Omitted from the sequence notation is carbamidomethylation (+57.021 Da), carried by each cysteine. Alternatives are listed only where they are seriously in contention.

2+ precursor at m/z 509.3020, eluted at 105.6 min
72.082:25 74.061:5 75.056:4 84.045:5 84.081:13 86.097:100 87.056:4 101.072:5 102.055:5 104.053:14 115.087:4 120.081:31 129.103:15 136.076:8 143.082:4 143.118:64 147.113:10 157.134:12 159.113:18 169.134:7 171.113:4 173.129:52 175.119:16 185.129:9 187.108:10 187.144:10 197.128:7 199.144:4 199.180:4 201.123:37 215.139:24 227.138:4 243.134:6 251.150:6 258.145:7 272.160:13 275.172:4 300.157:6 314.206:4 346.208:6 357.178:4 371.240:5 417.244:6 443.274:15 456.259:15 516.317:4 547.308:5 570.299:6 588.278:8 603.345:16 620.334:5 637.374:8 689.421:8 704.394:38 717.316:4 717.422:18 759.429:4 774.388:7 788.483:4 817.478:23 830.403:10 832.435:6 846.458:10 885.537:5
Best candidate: SLITSVAAQK (99%)
PTMs: none
Molecular formula: C44H80N12O15
Theoretical neutral mass: 1016.5866 Da
Cleavages seen: 8 of 9
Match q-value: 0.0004
Order not shown by the fragments: S1-L2
Marked peaks:
  72.08 V immonium
  74.06 T immonium
  84.05 Q-NH3 immonium
  84.08 K-NH3 immonium
  86.10 L/I immonium
  101.07 Q immonium
  115.09 internal-AA-CO
  129.10 y1-H2O
  143.08 internal-AA
  143.12 internal-VA-CO
  147.11 y1
  159.11 internal-SV-CO
  171.11 internal-VA
  173.13 a2
  187.11 internal-SV
  187.14 internal-IT-CO
  197.13 internal-IT-H2O
  201.12 b2
  215.14 internal-IT
  258.15 y2-NH3
  275.17 y2
  314.21 b3
  346.21 y3
  417.24 y4
  516.32 y5
  603.35 y6
  704.39 y7
  817.48 y8

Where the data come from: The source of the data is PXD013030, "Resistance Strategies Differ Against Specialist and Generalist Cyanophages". Conditions of this sample: organism: Synechococcus; treatment: cyanophage infection. Protein cleavage by trypsin. Tandem mass spectra were obtained on Q Exactive by means of HCD fragmentation.